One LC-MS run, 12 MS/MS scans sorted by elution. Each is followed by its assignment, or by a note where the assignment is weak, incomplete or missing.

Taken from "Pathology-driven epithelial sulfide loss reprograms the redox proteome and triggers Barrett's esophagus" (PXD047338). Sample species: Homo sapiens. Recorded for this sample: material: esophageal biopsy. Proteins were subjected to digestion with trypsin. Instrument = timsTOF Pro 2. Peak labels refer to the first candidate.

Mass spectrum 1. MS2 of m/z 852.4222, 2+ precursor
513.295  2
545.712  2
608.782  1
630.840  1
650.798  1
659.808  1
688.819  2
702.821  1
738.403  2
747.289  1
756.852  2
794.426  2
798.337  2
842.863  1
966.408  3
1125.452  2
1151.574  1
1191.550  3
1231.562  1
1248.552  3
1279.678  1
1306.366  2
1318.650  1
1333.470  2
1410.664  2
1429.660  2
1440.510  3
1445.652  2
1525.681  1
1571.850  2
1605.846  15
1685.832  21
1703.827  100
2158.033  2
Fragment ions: 798.337: y(7), 966.408: y(9) +PA, 1191.550: y(12) +PGA, 1248.552: y(13) +G, 688.819: y(14)++ +K, 513.295: b(5), 738.403: b(8) +PGA, 1231.562: b(13), 1429.660: b(15) +PT, 1703.827: parent
Candidate: EVVKGPGAPAASS[+79.9663]PTQK - moderate or EVVKGPGAPAAS[+79.9663]SPTQK - very weak
Protein's organism: Homo sapiens

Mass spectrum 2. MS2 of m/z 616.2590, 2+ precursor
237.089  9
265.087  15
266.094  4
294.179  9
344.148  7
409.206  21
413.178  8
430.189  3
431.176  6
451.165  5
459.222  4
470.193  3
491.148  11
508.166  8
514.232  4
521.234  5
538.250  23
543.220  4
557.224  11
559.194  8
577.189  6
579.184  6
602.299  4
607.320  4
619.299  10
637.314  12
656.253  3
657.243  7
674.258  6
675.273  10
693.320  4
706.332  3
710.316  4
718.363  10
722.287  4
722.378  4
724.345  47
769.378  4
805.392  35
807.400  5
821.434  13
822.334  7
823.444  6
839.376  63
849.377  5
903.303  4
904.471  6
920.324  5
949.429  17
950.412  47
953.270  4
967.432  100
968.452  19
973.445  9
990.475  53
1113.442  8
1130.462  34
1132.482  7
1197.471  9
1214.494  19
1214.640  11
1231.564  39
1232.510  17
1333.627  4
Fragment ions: 294.179: y(2) +FK, 409.206: y(3) +D, 538.250: y(4) +E, 637.314: y(5) +V, 724.345: y(6) +S, 839.376: y(7) +D, 967.432: y(8) +Q, 1130.462: y(9) +M[+31.9898], 265.087: b(2) +TM[+31.9898], 508.166: b(4) +QD, 619.299: y(5)-H2O, 706.332: y(6)-H2O, 822.334: y(7)-NH3, 949.429: y(8)-H2O, 950.412: y(8)-NH3, 1113.442: y(9)-NH3, 557.224: y(9)-NH3++, 491.148: b(4)-NH3, 577.189: b(5)-H2O, 920.324: b(8)-H2O, 237.089: a(2), 430.189: int QDSV, 431.176: int DSVE
Candidate: TM[+31.9898]QDSVEDFK - strong
Mods: dioxidation on M2 | Precursor mass error: -3.2 ppm | Protein's organism: Homo sapiens

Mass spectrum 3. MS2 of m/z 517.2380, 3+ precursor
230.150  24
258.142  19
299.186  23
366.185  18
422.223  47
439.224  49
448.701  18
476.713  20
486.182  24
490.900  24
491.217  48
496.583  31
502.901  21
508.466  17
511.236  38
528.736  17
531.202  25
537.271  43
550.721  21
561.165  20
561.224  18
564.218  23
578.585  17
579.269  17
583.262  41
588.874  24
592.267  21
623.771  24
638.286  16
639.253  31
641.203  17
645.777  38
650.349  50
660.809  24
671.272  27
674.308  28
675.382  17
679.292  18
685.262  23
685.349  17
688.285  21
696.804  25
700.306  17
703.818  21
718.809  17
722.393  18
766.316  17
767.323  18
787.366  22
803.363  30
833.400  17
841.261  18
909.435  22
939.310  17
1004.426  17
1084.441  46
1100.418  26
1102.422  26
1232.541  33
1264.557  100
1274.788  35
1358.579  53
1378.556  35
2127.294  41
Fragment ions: 537.271: y(4), 650.349: y(5) +L, 803.363: y(6) +E[+23.9581], 718.809: y(11)++, 638.286: b(10)++, 258.142: y(2)-NH3, 645.777: y(10)-H2O++, 511.236: parent-H2O+++
Candidate: LQTM[+15.9949]KEELDFQK + an aluminium ion in place of three protons (+23.958 Da) (site open) - weak

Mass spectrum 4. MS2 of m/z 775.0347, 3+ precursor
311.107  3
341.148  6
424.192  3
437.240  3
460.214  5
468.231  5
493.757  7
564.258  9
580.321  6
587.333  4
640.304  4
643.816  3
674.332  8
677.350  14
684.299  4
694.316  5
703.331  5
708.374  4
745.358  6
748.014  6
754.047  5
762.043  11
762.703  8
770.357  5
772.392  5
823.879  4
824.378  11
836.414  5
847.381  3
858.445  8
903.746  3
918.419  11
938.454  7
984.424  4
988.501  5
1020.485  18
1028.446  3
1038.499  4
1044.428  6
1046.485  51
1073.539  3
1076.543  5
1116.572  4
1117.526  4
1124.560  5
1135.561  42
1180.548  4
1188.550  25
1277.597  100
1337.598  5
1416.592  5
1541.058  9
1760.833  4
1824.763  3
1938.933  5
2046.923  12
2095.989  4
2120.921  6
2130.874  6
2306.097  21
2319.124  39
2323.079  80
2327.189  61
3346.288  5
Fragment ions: 708.374: y(5), 836.414: y(6) +Q, 1038.499: y(7) +W[+15.9949], 1135.561: y(8) +P, 1337.598: y(10) +SD, 674.332: b(6), 745.358: b(7) +A, 858.445: b(8) +L, 493.757: b(9)++ +Q, 1073.539: b(10) +S, 1188.550: b(11) +D, 1020.485: y(7)-H2O, 1117.526: y(8)-H2O, 1124.560: b(11)-CH4SO
Candidate: IREGM[+15.9949]AALQSDPW[+15.9949]QQELYR - strong
Mods: oxidation on M5 and oxidation on W13 | Precursor mass error: -10.3 ppm | Protein's organism: Homo sapiens

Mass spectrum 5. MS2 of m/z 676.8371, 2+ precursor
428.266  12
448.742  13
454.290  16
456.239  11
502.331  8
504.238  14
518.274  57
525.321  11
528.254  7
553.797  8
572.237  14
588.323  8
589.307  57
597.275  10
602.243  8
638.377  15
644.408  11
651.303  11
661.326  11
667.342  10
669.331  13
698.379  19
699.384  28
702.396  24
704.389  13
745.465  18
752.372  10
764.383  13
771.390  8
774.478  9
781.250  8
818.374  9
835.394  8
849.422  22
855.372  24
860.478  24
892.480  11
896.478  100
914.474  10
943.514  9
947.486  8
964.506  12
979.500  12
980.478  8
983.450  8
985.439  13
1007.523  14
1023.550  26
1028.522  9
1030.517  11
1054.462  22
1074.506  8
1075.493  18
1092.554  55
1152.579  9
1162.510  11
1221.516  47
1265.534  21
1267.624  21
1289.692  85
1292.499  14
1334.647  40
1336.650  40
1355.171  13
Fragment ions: 518.274: y(4), 589.307: y(5) +A, 702.396: y(6) +I, 849.422: y(7) +M[+15.9949], 504.238: b(4), 835.394: b(7) +M[+15.9949]IA, 914.474: y(8)-CH4SO, 1074.506: y(9)-H2O, 1075.493: y(9)-NH3, 818.374: b(7)-NH3
Candidate: FLNEM[+15.9949]IAPVM[+15.9949]R - very weak

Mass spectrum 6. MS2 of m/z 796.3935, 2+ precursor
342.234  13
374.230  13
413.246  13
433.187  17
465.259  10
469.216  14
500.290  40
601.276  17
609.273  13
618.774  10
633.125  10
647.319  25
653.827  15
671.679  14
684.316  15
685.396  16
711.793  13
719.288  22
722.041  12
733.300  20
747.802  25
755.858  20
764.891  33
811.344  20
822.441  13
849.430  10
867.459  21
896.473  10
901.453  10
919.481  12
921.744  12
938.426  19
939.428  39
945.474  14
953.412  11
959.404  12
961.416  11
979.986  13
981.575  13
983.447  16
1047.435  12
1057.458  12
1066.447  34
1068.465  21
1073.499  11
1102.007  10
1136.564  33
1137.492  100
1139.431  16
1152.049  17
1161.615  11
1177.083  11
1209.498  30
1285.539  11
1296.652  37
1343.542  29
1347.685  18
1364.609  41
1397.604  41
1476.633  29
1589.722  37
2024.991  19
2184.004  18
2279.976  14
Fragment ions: 500.290: y(4), 647.319: y(5) +M[+15.9949], 1066.447: y(8) +QQM[+31.9898], 1137.492: y(9) +A, 945.474: b(8), 1073.499: y(9)-CH4SO
Candidate: LDLIAQQM[+31.9898]M[+15.9949]PEVR - very weak

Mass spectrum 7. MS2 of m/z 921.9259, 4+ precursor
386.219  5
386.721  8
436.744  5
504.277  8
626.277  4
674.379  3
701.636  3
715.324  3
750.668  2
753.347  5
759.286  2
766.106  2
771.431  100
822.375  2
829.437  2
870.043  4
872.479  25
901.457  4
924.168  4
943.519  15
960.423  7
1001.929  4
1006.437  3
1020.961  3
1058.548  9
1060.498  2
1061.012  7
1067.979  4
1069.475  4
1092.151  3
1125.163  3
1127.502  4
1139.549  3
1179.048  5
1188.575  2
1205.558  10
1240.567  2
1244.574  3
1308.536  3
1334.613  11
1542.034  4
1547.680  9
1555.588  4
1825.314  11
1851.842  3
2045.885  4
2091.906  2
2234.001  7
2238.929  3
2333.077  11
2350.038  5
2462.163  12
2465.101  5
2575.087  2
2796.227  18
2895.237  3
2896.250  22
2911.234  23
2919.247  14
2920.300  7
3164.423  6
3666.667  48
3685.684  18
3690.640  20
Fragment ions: 504.277: y(4), 674.379: y(6) +GI, 771.431: y(7) +P, 386.219: y(7)++, 872.479: y(8) +T, 436.744: y(8)++, 943.519: y(9) +A, 1058.548: y(10) +D, 1334.613: y(12) +EM[+15.9949], 1069.475: b(18)++, 1240.567: b(21)++ +NVE, 2234.001: b(19)-H2O, 2896.250: b(25)-H2O
Candidate: KNHEEEMKEFSNQVVGQVNVEM[+15.9949]DATPGIDLTR with an aluminium ion in place of three protons (+23.958 Da) (unlocalised) - weak

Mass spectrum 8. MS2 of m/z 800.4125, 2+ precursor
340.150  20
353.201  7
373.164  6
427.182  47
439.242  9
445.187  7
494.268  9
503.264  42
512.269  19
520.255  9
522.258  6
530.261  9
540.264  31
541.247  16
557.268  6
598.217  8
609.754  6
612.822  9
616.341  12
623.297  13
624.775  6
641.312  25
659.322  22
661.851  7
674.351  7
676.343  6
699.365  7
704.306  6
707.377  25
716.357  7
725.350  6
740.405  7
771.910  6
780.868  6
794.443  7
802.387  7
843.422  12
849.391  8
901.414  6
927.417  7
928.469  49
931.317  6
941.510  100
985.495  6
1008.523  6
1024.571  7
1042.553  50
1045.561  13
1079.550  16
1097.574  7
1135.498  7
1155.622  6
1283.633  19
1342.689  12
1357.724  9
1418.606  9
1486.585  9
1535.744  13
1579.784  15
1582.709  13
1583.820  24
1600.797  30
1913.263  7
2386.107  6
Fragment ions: 503.264: y(4), 616.341: y(5) +L, 941.510: y(8) +PEV, 1042.553: y(9) +T, 1155.622: y(10) +I, 1357.724: y(12) +DS, 445.187: b(4), 659.322: b(6) +IT, 1097.574: b(10), 340.150: b(3)-H2O, 427.182: b(4)-H2O, 540.264: b(5)-H2O, 641.312: b(6)-H2O, 1079.550: b(10)-H2O
Candidate: ELDSITPEVLP[+15.9949]GWK - very weak or ELDSITPEVLPGW[+15.9949]K - very weak

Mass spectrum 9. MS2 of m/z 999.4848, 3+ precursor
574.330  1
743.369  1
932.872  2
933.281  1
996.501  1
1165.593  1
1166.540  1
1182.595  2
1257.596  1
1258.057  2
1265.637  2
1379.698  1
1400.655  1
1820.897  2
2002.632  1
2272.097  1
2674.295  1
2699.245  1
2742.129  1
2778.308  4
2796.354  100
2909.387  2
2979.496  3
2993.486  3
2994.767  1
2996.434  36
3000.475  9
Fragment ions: 1257.596: y(22)++, 2699.245: y(24) +GQ, 2796.354: y(25) +P, 2909.387: y(26) +L, 2778.308: y(25)-H2O, 2996.434: parent
Candidate: SLPGQN[+0.9840]EDLVLTGYQVDKNKDDELTGF - very weak or SLPGQNEDLVLTGYQVDKN[+0.9840]KDDELTGF - very weak or SLPGQNEDLVLTGYQ[+0.9840]VDKNKDDELTGF - very weak

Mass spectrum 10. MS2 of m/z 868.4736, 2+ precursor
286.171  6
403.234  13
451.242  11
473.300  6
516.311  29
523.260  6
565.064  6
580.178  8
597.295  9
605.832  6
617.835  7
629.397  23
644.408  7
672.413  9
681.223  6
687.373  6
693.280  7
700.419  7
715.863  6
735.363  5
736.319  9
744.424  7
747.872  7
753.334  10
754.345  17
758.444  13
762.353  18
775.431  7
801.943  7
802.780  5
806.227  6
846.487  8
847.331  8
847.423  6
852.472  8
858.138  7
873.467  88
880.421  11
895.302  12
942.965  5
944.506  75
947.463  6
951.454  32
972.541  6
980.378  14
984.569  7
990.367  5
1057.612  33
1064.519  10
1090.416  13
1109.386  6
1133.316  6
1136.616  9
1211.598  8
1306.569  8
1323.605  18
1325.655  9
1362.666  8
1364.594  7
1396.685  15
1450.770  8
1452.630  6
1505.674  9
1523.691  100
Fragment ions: 451.242: y(3) +LM[+31.9898]R, 880.421: y(7), 951.454: y(8) +A, 1211.598: y(10) +FL, 1325.655: y(11) +N, 1396.685: y(12) +A, 672.413: b(6), 984.569: b(9) +LAQ, 597.295: y(10)-H2O++, 644.408: a(6)
Candidate: ILLANFLAQTEALM[+31.9898]R - very weak

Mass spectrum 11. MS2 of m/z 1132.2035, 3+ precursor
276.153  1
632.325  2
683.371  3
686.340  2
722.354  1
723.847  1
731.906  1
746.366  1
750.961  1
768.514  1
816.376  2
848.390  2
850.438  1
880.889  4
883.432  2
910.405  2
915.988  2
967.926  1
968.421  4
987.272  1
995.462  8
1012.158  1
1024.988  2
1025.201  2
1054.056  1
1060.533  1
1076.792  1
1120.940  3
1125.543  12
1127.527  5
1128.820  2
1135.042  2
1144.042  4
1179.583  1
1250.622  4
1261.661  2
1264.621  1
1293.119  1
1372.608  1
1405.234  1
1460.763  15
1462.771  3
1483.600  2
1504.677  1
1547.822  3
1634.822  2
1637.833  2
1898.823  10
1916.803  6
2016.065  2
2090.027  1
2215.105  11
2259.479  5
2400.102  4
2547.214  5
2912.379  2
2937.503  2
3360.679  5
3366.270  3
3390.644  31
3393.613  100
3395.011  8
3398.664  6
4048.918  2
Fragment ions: 276.153: y(2) +EK, 632.325: y(5) +ENL, 848.390: y(7) +DT, 995.462: y(8) +F, 1179.583: y(10) +AI, 1250.622: y(11) +A, 1460.763: y(13) +PI, 1547.822: y(14) +S, 1634.822: y(15) +S, 816.376: b(14)++, 880.889: b(15)++ +E, 967.926: b(17)++ +SS, 1144.042: b(21)++, 2400.102: b(22) +I, 2547.214: b(23) +F, 2090.027: y(19)-NH3, 1916.803: b(17)-H2O, 1135.042: b(21)-H2O++
Candidate: NLTIRSS[+79.9663]SFSDTLEESSPIAAIFDTENLEK - very weak or NLTIRSSS[+79.9663]FSDTLEESSPIAAIFDTENLEK - very weak or NLTIRS[+79.9663]SSFSDTLEESSPIAAIFDTENLEK - very weak or NLTIRSSSFS[+79.9663]DTLEESSPIAAIFDTENLEK - very weak

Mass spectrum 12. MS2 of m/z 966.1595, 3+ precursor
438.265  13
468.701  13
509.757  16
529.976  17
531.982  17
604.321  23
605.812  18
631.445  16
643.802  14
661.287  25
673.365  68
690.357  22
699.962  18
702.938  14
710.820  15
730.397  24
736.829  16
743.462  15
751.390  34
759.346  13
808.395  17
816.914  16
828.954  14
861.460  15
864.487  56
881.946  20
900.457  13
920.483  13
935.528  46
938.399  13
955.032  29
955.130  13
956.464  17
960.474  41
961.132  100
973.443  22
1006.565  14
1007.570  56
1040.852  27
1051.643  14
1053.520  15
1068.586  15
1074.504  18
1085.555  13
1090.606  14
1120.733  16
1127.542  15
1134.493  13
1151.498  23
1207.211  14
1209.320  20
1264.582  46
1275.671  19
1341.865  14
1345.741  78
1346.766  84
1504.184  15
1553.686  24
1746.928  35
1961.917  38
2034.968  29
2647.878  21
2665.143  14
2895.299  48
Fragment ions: 604.321: y(5), 751.390: y(6) +F, 864.487: y(7) +L, 935.528: y(8) +A, 1006.565: y(9) +A, 1345.741: y(12) +PEL, 673.365: y(12)++, 730.397: y(13)++ +N, 1007.570: y(9) isotope
Candidate: SPIM[+15.9949]ADFSSQIRSNPELAALFESIQK picked at isotope +1 - moderate or SP[+15.9949]IMADFSSQIRSNPELAALFESIQK picked at isotope +1 - very weak
Protein's organism: Homo sapiens